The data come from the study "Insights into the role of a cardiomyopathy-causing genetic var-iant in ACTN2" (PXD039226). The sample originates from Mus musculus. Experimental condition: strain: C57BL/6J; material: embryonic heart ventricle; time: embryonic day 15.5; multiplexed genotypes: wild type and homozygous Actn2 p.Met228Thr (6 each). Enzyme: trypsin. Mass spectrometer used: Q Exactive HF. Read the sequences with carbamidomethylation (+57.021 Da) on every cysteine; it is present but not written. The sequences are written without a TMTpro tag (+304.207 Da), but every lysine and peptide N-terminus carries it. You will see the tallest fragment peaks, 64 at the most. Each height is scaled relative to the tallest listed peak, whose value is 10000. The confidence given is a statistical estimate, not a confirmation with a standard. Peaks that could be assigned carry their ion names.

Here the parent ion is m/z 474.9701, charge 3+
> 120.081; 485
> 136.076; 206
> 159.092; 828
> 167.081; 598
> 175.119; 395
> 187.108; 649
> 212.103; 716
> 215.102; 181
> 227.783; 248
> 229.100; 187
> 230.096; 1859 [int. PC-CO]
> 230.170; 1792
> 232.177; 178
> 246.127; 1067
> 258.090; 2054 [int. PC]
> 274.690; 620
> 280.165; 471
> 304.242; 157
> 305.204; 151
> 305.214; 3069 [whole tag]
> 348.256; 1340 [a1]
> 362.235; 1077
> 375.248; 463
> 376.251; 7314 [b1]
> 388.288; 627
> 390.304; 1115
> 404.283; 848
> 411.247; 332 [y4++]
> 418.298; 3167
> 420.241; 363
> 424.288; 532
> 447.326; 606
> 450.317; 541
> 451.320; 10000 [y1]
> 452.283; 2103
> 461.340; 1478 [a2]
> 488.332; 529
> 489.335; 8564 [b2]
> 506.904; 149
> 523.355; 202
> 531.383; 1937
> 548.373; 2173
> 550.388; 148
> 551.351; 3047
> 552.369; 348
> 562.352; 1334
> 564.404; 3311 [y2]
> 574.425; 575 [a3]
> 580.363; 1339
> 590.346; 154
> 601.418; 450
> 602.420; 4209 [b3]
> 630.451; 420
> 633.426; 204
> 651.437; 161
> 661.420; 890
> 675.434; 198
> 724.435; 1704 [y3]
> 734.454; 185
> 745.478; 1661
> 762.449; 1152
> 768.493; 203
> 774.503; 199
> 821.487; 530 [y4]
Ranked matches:
- AILPCIK: 0.65
- AIIPCIK: 0.35
Precursor neutral mass: 1421.888 Da